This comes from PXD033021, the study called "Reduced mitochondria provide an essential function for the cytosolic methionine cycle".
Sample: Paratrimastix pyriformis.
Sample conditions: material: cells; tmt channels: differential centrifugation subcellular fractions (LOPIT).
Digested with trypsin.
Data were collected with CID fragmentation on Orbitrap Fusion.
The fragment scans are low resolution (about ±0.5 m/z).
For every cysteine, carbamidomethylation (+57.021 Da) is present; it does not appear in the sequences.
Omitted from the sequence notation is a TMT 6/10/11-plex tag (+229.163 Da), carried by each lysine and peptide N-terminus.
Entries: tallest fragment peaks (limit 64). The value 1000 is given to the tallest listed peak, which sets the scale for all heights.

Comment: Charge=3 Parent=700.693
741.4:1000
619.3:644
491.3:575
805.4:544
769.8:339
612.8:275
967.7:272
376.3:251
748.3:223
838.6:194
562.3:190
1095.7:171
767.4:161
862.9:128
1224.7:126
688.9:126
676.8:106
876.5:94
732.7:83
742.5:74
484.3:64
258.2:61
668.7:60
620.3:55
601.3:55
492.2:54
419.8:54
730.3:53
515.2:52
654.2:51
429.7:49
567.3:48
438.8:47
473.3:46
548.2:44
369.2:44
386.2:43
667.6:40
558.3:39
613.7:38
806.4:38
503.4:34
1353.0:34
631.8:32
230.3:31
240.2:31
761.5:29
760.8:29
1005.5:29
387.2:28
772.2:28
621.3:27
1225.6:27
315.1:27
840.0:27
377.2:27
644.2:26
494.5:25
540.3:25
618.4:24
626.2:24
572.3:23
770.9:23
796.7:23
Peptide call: YFNIAEQEQEGADK, 0.99
Molecular formula: C87[13C]8H144N20[15N]2O31; Order not shown by the fragments: Y1-F2, N3-I4
Peaks accounted for: y1+ 376.3, y1+ 13C 377.2, y6++ 438.8, y2-H2O+ 473.3, y2+ 491.3, y2+ 13C 492.2, y7++ 503.4, b2+ 540.3, y3+ 562.3, y8++ 567.3, y4-H2O+ 601.3, b8++ 612.8, y4+ 619.3, y4+ 13C 620.3, y9++ 631.8, y10++ 667.6, b9++ 676.8, y5-H2O+ 730.3, b10-H2O++ 732.7, b10++ 741.4, y5+ 748.3, b4+ 767.4, b11++ 769.8, b12++ 805.4, b5+ 838.6, b13++ 862.9, y6+ 876.5, b6+ 967.7, y7+ 1005.5, b7+ 1095.7, b8+ 1224.7, b8+ 13C 1225.6